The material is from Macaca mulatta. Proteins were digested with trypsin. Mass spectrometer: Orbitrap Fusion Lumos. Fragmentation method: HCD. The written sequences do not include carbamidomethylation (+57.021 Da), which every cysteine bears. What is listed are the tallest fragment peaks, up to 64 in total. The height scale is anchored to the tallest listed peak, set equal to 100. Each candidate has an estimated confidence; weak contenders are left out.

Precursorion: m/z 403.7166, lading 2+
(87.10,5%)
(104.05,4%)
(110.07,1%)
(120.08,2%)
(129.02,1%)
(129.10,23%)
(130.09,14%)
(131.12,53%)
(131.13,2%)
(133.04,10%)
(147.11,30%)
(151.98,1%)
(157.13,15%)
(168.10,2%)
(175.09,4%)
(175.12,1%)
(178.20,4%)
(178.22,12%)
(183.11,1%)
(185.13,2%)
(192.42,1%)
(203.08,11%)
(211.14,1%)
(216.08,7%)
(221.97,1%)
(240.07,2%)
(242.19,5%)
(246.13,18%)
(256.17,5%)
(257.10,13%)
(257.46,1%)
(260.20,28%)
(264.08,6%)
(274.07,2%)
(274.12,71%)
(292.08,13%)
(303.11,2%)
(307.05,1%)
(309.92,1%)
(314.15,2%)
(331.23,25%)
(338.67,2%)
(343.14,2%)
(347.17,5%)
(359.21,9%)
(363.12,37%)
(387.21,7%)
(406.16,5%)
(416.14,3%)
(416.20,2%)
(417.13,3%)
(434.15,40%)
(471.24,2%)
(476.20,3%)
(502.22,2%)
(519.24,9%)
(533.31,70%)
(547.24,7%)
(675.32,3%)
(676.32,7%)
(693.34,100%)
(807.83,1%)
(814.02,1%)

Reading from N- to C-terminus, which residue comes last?
Lysine, K.

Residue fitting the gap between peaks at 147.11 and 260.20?
The step is 113.09; leucine or isoleucine (L/I) has residue mass 113.08 and matches it.

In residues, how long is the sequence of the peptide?
7 residues in total.

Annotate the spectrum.
104.05 [Imm-M], 129.10 [y1-H2O], 130.09 [y1-NH3], 133.04 [Imm-C(cam)], 147.11 [y1], 157.13 [int(AL-CO)], 175.09 [int(MA-CO)], 185.13 [int(AL)], 203.08 [int(MA)], 242.19 [y2-H2O], 246.13 [a2], 256.17 [int(AAL)], 260.20 [y2], 264.08 [int(CM-CO)], 274.12 [b2], 292.08 [int(CM)], 331.23 [y3], 347.17 [y6^2], 363.12 [int(CMA)], 387.21 [int(MAAL)], 434.15 [int(CMAA)], 476.20 [b4], 519.24 [a5], 533.31 [y5], 547.24 [b5], 676.32 [y6-NH3], 693.34 [y6]

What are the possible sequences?
LCMAALK (very strong, 98%)

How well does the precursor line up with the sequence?
theoretical_mz=403.7168; error=-0.5 ppm.